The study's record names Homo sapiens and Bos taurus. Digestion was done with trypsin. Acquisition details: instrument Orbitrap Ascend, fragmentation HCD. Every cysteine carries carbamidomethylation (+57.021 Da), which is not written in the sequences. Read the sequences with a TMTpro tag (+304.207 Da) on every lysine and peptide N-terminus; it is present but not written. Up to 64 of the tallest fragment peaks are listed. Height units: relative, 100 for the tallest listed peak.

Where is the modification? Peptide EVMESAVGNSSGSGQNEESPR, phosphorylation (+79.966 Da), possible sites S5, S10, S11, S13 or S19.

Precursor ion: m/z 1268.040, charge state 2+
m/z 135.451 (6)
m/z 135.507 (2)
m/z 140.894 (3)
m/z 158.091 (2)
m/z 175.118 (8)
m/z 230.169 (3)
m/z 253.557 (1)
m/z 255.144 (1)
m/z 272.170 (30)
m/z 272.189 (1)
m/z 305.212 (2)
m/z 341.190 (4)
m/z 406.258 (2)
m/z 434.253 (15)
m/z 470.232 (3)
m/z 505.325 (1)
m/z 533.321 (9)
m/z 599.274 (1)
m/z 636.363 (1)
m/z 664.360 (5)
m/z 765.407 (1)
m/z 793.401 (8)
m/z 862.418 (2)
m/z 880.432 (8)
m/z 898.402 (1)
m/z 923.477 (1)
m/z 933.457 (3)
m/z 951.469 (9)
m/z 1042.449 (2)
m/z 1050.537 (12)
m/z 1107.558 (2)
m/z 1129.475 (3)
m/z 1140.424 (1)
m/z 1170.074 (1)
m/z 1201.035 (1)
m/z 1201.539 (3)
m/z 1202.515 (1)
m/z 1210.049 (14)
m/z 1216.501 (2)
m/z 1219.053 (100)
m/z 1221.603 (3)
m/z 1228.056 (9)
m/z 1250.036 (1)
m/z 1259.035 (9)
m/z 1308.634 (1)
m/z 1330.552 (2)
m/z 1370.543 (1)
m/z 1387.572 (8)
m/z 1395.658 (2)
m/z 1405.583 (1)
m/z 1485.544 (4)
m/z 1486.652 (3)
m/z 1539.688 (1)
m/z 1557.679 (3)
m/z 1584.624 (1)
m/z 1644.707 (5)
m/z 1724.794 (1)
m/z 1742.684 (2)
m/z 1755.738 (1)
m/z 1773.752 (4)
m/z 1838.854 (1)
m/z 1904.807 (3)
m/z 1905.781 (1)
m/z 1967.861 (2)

Take b15+ at 1724.794 and b17+ at 1967.861: this evidence fits S19 and not S13. b11+ at 1395.658, b15+ at 1724.794 and b17+ at 1967.861 can be explained by S19 but not by S11. Looking at b10+ at 1308.634, b11+ at 1395.658 and b17+ at 1967.861, the match is with S19, not with S10. Site: S19. Peptide: EVMESAVGNSSGSGQNEES[Phospho]PR.

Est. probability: 99%
Assigned peaks:
precursor-H3PO4++ 1219.053
y2+ 272.170
b1+ 434.253
b7+ 1050.537
b6+ 951.469
precursor-H2O++ 1259.035
b2+ 533.321
b4+ 793.401
y1+ 175.118
b5+ 880.432
y14-H3PO4+ 1387.572
b3+ 664.360
y17-H3PO4+ 1644.707
y18-H3PO4+ 1773.752
y14+ 1485.544
y3-H3PO4+ 341.190
y15-H3PO4+ 1486.652
y16-H3PO4+ 1557.679
b9+ 1221.603
y4-H3PO4+ 470.232
b6-H2O+ 933.457
y11-H3PO4+ 1129.475
y12-H3PO4+ 1216.501
b8+ 1107.558
y13-H3PO4+ 1330.552
a1+ 406.258
b17+ 1967.861
b5-H2O+ 862.418
y17+ 1742.684
b11+ 1395.658
y10-H3PO4+ 1042.449
y1-NH3+ 158.091
cleaved tag 305.212
y2-NH3+ 255.144
y15+ 1584.624
b10+ 1308.634
y8-H3PO4+ 898.402
y5-H3PO4+ 599.274
a6+ 923.477
b15+ 1724.794
y10+ 1140.424
a2+ 505.325
a3+ 636.363
a4+ 765.407